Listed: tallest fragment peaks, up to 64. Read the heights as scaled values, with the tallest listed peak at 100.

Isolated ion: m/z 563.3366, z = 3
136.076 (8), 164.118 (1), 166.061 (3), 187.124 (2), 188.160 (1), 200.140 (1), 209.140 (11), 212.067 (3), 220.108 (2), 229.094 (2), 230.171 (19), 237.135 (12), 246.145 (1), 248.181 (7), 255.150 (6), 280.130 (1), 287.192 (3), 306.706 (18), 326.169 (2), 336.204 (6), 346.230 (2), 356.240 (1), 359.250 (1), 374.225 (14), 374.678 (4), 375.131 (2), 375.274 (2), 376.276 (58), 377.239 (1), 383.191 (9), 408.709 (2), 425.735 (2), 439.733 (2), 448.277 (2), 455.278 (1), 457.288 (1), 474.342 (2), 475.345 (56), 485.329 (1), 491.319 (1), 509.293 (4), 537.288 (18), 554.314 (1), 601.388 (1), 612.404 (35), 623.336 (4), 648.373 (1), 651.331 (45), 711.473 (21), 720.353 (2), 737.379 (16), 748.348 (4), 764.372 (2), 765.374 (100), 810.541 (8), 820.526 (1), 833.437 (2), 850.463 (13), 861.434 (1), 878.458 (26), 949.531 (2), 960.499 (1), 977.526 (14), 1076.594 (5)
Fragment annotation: y(1) at 376.276 | y(2) at 475.345 | y(3) at 612.404 | y(3)²⁺ at 306.706 | y(4) at 711.473 | y(4)²⁺ at 356.240 | y(5) at 810.541 | b(1) at 287.192 | b(2) at 374.225 | b(3) at 537.288 | b(4) at 651.331 | b(5) at 765.374 | b(6) at 878.458 | b(7) at 977.526 | b(8) at 1076.594 | y(1)-NH3 at 359.250 | b(5)-NH3 at 748.348 | b(6)-NH3 at 861.434 | b(7)-NH3 at 960.499 | a(2) at 346.230 | a(3) at 509.293 | a(4) at 623.336 | a(5) at 737.379 | a(6) at 850.463 | a(7) at 949.531 | internal VH-CO at 209.140 | internal NN at 229.094 | internal VH at 237.135 | internal VVH at 336.204 | imm. Y at 136.076 | cleaved tag at 230.171
Ranked matches:
- (tmt)-GSYNNIVVHVK(tmt)	99%
Mods: a TMT 6/10/11-plex tag on the N-terminus and a TMT 6/10/11-plex tag on K11
Monoisotopic mass: 1686.9823 Da
Bond coverage: 10 of 10
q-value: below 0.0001
Taxon: Mus musculus

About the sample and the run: The specimen is from Mus musculus. The sample: material: spinal cord, Triton X-100 insoluble fraction; extract: 0.5% Triton X-100 insoluble fraction. The proteins were cleaved with trypsin. The experiment used Orbitrap Fusion Lumos as its mass spectrometer.